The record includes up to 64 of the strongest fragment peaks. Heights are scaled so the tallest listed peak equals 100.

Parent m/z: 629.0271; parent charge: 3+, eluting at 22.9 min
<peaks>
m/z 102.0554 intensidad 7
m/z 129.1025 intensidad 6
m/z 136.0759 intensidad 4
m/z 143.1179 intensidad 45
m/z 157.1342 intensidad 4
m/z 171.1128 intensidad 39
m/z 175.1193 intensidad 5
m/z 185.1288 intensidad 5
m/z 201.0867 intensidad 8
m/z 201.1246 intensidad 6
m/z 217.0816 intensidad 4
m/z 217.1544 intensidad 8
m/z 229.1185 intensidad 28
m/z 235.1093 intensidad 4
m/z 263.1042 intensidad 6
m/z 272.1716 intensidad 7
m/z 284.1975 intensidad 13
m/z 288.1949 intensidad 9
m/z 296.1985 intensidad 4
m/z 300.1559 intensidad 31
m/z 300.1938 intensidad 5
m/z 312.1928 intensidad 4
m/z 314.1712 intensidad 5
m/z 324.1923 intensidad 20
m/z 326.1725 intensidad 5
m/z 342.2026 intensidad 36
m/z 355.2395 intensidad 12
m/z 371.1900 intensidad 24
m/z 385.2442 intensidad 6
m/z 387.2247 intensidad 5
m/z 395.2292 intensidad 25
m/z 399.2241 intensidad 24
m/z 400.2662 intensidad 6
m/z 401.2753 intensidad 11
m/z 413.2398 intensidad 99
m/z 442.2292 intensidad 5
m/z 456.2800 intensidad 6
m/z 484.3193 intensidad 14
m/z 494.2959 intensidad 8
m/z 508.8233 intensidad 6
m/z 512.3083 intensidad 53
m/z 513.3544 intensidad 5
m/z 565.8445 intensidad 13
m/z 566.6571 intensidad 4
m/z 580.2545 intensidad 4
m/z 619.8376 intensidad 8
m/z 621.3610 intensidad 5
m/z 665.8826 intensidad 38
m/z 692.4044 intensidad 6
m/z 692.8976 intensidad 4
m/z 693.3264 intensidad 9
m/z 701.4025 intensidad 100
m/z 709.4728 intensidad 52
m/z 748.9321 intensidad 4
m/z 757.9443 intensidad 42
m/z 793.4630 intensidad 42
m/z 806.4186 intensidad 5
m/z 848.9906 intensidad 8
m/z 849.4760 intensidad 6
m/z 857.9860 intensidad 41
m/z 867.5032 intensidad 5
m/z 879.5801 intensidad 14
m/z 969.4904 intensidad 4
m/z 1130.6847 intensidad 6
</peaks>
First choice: GLEAIAAEGGHGIPVIKPR (confidence 0.99)
Modified residues: none | Mass error: +0.7 ppm | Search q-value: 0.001
Interpreted peaks:
<peaks>
m/z 102.0554 intensidad 7 imm(E)
m/z 129.1025 intensidad 6 unknown
m/z 136.0759 intensidad 4 unknown
m/z 143.1179 intensidad 45 a2
m/z 157.1342 intensidad 4 int AI-CO
m/z 171.1128 intensidad 39 b2
m/z 175.1193 intensidad 5 y1
m/z 185.1288 intensidad 5 int AI
m/z 201.0867 intensidad 8 int EA
m/z 201.1246 intensidad 6 unknown
m/z 217.0816 intensidad 4 unknown
m/z 217.1544 intensidad 8 unknown
m/z 229.1185 intensidad 28 unknown
m/z 235.1093 intensidad 4 unknown
m/z 263.1042 intensidad 6 unknown
m/z 272.1716 intensidad 7 y2
m/z 284.1975 intensidad 13 unknown
m/z 288.1949 intensidad 9 unknown
m/z 296.1985 intensidad 4 unknown
m/z 300.1559 intensidad 31 b3
m/z 300.1938 intensidad 5 unknown
m/z 312.1928 intensidad 4 unknown
m/z 314.1712 intensidad 5 int LEA
m/z 324.1923 intensidad 20 unknown
m/z 326.1725 intensidad 5 unknown
m/z 342.2026 intensidad 36 unknown
m/z 355.2395 intensidad 12 y6++
m/z 371.1900 intensidad 24 b4
m/z 385.2442 intensidad 6 unknown
m/z 387.2247 intensidad 5 unknown
m/z 395.2292 intensidad 25 unknown
m/z 399.2241 intensidad 24 unknown
m/z 400.2662 intensidad 6 y3
m/z 401.2753 intensidad 11 unknown
m/z 413.2398 intensidad 99 unknown
m/z 442.2292 intensidad 5 unknown
m/z 456.2800 intensidad 6 unknown
m/z 484.3193 intensidad 14 unknown
m/z 494.2959 intensidad 8 unknown
m/z 508.8233 intensidad 6 y9++
m/z 512.3083 intensidad 53 unknown
m/z 513.3544 intensidad 5 y4
m/z 565.8445 intensidad 13 y11++
m/z 566.6571 intensidad 4 unknown
m/z 580.2545 intensidad 4 unknown
m/z 619.8376 intensidad 8 unknown
m/z 621.3610 intensidad 5 y12-H2O++
m/z 665.8826 intensidad 38 y13++
m/z 692.4044 intensidad 6 y14-H2O++
m/z 692.8976 intensidad 4 unknown
m/z 693.3264 intensidad 9 unknown
m/z 701.4025 intensidad 100 y14++
m/z 709.4728 intensidad 52 y6
m/z 748.9321 intensidad 4 y15-H2O++
m/z 757.9443 intensidad 42 y15++
m/z 793.4630 intensidad 42 y16++
m/z 806.4186 intensidad 5 unknown
m/z 848.9906 intensidad 8 unknown
m/z 849.4760 intensidad 6 y17-NH3++
m/z 857.9860 intensidad 41 y17++
m/z 867.5032 intensidad 5 unknown
m/z 879.5801 intensidad 14 y8
m/z 969.4904 intensidad 4 unknown
m/z 1130.6847 intensidad 6 y11
</peaks>

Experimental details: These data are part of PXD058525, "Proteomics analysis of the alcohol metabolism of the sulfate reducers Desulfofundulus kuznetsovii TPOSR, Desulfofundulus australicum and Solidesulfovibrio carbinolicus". Conditions of this sample: organism: Desulfofundulus kuznetsovii; strain: TPOSR; material: cells; genotype: wild type; treatment: electron donor: lactate (control); dose: 20 mM; time: mid-exponential phase; setting: 55 °C. The digesting enzyme was trypsin. MS instrument: Orbitrap Exploris 480 | fragmentation: HCD.